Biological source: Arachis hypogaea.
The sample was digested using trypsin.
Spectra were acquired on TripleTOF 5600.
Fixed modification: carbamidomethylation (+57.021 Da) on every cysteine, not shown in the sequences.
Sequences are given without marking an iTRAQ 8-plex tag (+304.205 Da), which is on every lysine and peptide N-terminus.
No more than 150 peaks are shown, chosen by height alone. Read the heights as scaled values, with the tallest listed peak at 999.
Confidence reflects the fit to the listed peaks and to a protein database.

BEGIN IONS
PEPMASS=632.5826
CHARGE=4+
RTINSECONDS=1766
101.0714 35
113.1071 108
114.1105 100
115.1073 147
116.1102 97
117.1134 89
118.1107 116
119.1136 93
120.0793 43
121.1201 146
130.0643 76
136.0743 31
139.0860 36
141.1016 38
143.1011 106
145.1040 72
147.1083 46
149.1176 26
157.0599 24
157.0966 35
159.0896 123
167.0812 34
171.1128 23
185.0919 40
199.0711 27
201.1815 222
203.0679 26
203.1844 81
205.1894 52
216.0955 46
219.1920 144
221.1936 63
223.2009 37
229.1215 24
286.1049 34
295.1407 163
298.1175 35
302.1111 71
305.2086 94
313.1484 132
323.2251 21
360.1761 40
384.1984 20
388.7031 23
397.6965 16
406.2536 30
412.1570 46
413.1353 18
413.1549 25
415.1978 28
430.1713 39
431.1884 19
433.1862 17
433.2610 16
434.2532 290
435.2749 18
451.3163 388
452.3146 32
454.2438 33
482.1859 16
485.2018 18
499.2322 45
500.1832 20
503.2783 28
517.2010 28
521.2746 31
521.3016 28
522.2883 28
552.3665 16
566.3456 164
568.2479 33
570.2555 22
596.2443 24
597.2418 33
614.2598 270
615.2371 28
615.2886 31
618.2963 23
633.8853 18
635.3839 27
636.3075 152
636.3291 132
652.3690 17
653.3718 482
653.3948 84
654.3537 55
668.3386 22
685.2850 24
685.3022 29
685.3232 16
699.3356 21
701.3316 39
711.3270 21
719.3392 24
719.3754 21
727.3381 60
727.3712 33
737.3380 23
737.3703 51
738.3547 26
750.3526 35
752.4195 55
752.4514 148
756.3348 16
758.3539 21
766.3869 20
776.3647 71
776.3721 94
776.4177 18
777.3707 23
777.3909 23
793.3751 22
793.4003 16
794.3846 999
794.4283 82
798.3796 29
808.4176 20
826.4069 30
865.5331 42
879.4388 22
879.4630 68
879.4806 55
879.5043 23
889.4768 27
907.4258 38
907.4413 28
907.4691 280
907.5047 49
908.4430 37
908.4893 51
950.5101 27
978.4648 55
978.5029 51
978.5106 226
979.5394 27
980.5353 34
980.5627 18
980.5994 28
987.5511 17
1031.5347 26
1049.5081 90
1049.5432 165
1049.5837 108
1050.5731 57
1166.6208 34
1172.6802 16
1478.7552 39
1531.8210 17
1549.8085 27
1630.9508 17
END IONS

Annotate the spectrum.
y1 451.3163 | y2 566.3456 | y3 653.3718 | y4 752.4514 | y5 865.5331 | y5++ 433.2610 | y6 980.5627 | y7 1166.6208 | y10 1478.7552 | y11 1549.8085 | b1 434.2532 | b3 636.3075 | b4 737.3703 | b5 794.3846 | b6 907.4691 | b7 978.5029 | b8 1049.5432 | y11-H2O 1531.8210 | b2-H2O 503.2783 | b3-H2O 618.2963 | b4-H2O 719.3392 | b5-H2O 776.3721 | b8-H2O 1031.5347 | a1 406.2536 | a5 766.3869 | a7 950.5101 | int(PS-CO) 157.0966 | int(PS-H2O) 167.0812 | int(GL) 171.1128 | int(PS) 185.0919 | int(SD) 203.0679 | int(SQ) 216.0955 | int(PSQ-H2O) 295.1407 | int(WD) 302.1111 | int(PSQ) 313.1484 | int(WDL) 415.1978 | int(QWD) 430.1713 | int(PSQW) 499.2322 | int(SQWD) 517.2010 | int(PSQWD) 614.2598 | int(PSQWDL) 727.3381 | imm Q 101.0714 | imm W 159.0896 | reporter 113.1071 | reporter 114.1105 | reporter 115.1073 | reporter 116.1102 | reporter 117.1134 | reporter 118.1107 | reporter 119.1136 | reporter 121.1201 | b5-H2O isotope 777.3707

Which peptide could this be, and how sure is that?
ESDTGLAAPSQWDLVSDK
Match probability: 99%

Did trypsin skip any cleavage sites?
None present.

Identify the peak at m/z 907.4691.
m/z 907.4691 is assigned as b6, that is, the first 6 residues (ESDTGL), charge 1+.

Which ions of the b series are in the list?
b1, b3, b4, b5, b6, b7 and b8.

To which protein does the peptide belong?
AAA+ ATPase domain-containing protein (Ahy_B02g057759, A0A445ACR5), residues 100 to 117 (shared; other genes: 1).